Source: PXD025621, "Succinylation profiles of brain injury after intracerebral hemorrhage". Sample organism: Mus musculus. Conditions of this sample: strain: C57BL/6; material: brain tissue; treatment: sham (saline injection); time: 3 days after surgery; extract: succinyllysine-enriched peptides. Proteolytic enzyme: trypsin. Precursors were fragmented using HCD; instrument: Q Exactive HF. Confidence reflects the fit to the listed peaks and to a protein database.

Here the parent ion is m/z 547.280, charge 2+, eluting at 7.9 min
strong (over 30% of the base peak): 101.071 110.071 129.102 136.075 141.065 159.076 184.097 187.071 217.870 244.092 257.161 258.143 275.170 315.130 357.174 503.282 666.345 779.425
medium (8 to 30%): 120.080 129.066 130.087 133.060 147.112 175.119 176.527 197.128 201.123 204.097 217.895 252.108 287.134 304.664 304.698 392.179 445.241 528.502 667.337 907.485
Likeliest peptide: ADQLYK(+100.02)QK
Assignment confidence: 99%
Other possibilities: none found
Chemical formula: C48H76N12O17; Theoretical neutral mass: 1092.5451 Da; Share of listed intensity explained: 56%; Bond coverage: 6 of 7
Peak labels: 101.071 (immonium Q), 129.102 (y1-H2O), 130.087 (y1-NH3), 136.075 (immonium Y), 147.112 (y1), 159.076 (a2), 187.071 (b2), 257.161 (y2-H2O), 258.143 (y2-NH3), 275.170 (y2), 287.134 (a3), 315.130 (b3), 357.174 (internal-DQL), 503.282 (y3), 666.345 (y4), 779.425 (y5), 907.485 (y6)